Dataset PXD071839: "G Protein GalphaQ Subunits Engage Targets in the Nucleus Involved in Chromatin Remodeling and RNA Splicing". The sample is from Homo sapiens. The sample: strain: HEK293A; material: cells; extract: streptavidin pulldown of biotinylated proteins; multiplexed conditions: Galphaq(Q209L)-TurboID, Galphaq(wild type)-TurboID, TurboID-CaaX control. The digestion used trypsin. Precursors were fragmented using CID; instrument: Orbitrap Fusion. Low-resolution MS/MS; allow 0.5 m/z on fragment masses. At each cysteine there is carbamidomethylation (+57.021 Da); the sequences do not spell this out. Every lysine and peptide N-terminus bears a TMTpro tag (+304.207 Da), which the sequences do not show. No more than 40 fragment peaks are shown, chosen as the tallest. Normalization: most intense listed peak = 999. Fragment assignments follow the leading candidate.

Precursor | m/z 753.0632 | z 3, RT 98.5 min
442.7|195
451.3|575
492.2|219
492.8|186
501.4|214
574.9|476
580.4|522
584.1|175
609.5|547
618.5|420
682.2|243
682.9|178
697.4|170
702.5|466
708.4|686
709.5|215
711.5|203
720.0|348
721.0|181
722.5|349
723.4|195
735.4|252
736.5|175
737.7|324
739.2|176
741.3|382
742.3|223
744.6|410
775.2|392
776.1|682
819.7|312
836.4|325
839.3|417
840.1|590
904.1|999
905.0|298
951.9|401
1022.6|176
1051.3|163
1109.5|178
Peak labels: y1 451.3; y2 580.4; y3 708.4; y4 836.4; y5 1022.6; y6 1109.5; b7++ 501.4; b8++ 574.9; b9++ 618.5; b10++ 711.5; b11++ 775.2; b12++ 839.3; b13++ 904.1; b7-H2O++ 492.2; y3 isotope 709.5
Sequence: HQASSSVFSWQQEK
Match probability: 99%
Chemical formula: C88[13C]14H155N23[15N]4O30 | Precursor error: -4.7 ppm | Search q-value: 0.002 | Taxon: Homo sapiens | Order not shown by the fragments: H1-V7